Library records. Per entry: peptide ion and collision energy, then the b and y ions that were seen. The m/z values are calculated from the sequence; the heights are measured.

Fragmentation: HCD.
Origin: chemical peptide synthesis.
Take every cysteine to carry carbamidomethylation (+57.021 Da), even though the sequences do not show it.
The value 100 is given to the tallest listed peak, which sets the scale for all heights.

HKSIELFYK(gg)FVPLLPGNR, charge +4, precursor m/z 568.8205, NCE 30
<peaks>
175.119 [3] y1
222.122 [32] y4²⁺
266.161 [3] b2
278.664 [3] y5²⁺
346.183 [9] y3
354.706 [4] b6²⁺
383.732 [6] y7²⁺
428.240 [5] b7²⁺
443.236 [100] y4
466.277 [1] b4
502.942 [2] b11³⁺
509.771 [2] b8²⁺
535.293 [1] b12³⁺
556.320 [13] y5
595.320 [3] b5
630.840 [5] b9²⁺
669.404 [4] y6
704.375 [5] b10²⁺
708.404 [6] b6
709.401 [3] y11²⁺
753.909 [12] b11²⁺
766.457 [28] y7
802.435 [3] b12²⁺
855.472 [6] b7
858.977 [15] b13²⁺
915.519 [3] b14²⁺
1018.536 [4] b8
</peaks>

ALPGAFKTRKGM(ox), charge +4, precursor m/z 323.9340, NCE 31
<peaks>
166.053 [9] y1
185.128 [18] b2
223.075 [4] y2
304.663 [4] y5²⁺
351.170 [4] y3
368.710 [18] y6²⁺
370.203 [47] y10³⁺
410.240 [23] b5
442.245 [32] y7²⁺
477.763 [19] y8²⁺
506.274 [100] y9²⁺
507.271 [20] y4
554.800 [5] y10²⁺
608.318 [32] y5
736.413 [18] y6
883.482 [5] y7
</peaks>

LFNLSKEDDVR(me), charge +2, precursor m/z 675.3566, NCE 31
<peaks>
189.135 [8] y1
261.160 [19] b2
288.203 [100] y2
375.203 [39] b3
388.201 [1] y6²⁺
403.230 [7] y3
431.717 [4] y7²⁺
518.257 [7] y4
545.280 [33] y9²⁺
575.319 [3] b5
618.815 [23] y10²⁺
647.299 [19] y5
775.394 [22] y6
832.456 [3] b7
862.427 [60] y7
947.483 [3] b8
975.511 [19] y8
1062.510 [29] b9
1089.553 [22] y9
</peaks>

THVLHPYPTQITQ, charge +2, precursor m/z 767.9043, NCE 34
<peaks>
147.076 [78] y1
239.114 [64] b2
248.124 [100] y2
338.182 [54] b3
343.193 [10] b6²⁺
361.208 [3] y3
424.724 [20] b7²⁺
451.266 [34] b4
473.251 [4] b8²⁺
489.267 [2] y4
523.775 [12] b9²⁺
587.804 [27] b10²⁺
588.325 [70] b5
644.346 [4] b11²⁺
685.378 [6] b6
687.367 [8] y6
694.870 [1] b12²⁺
848.441 [40] b7
850.430 [1] y7
947.483 [3] y8
1046.542 [7] b9
1174.600 [28] b10
1197.626 [1] y10
1287.684 [8] b11
1296.695 [3] y11
1388.732 [1] b12
</peaks>

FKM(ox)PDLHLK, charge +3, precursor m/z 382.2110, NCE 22
<peaks>
147.113 [14] y1
199.132 [7] y3²⁺
255.674 [100] y4²⁺
260.197 [14] y2
276.171 [29] b2
318.147 [21] b5²⁺
361.713 [29] y6²⁺
397.256 [21] y3
423.206 [14] b3
435.231 [57] y7²⁺
443.218 [14] b7²⁺
499.279 [86] y8²⁺
510.340 [21] y4
625.367 [7] y5
635.286 [29] b5
722.420 [14] y6
</peaks>

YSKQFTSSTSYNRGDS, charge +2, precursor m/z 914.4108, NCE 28
<peaks>
251.103 [6] b2
379.198 [32] b3
434.199 [5] y4
507.256 [70] b4
548.242 [11] y5
654.325 [30] b5
711.306 [11] y6
755.372 [17] b6
775.865 [8] b13²⁺
789.363 [100] y14²⁺
798.338 [24] y7
832.879 [39] y15²⁺
842.404 [10] b7
861.890 [58] b15²⁺
899.385 [27] y8
929.436 [6] b8
986.417 [40] y9
1030.484 [4] b9
1073.449 [69] y10
1117.516 [3] b10
1174.497 [96] y11
1280.579 [3] b11
1321.566 [99] y12
1449.624 [54] y13
</peaks>

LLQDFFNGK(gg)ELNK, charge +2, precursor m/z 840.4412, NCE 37
<peaks>
147.113 [44] y1
227.175 [71] b2
261.156 [100] y2
355.234 [16] b3
374.240 [45] y3
470.261 [28] b4
503.282 [58] y4
745.420 [24] y5
802.442 [92] y6
916.485 [83] y7
1063.553 [42] y8
1210.621 [35] y9
1325.648 [42] y10
</peaks>

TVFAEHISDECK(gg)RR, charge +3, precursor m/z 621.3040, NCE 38
<peaks>
175.119 [18] y1
201.123 [30] b2
348.192 [5] b3
367.198 [4] y4²⁺
419.229 [2] b4
431.719 [23] y5²⁺
489.233 [2] y6²⁺
532.749 [27] y7²⁺
589.291 [35] y8²⁺
657.820 [57] y9²⁺
685.330 [2] b6
722.341 [29] y10²⁺
733.389 [5] y4
757.860 [54] y11²⁺
831.394 [100] y12²⁺
862.431 [9] y5
880.928 [4] y13²⁺
977.458 [2] y6
1064.490 [4] y7
</peaks>

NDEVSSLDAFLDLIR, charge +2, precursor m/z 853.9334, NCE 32
<peaks>
175.119 [24] y1
230.077 [74] b2
288.203 [9] y2
359.120 [100] b3
401.287 [28] y3
458.188 [13] b4
516.314 [9] y4
629.398 [16] y5
776.466 [19] y6
847.504 [46] y7
962.531 [47] y8
1075.615 [24] y9
1162.647 [34] y10
1249.679 [96] y11
1348.747 [25] y12
1477.790 [4] y13
</peaks>

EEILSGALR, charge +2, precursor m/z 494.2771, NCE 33
<peaks>
175.119 [9] y1
259.092 [40] b2
288.203 [4] y2
308.692 [1] y6²⁺
359.240 [2] y3
372.177 [8] b3
416.262 [33] y4
503.294 [100] y5
616.378 [68] y6
729.462 [27] y7
858.504 [1] y8
</peaks>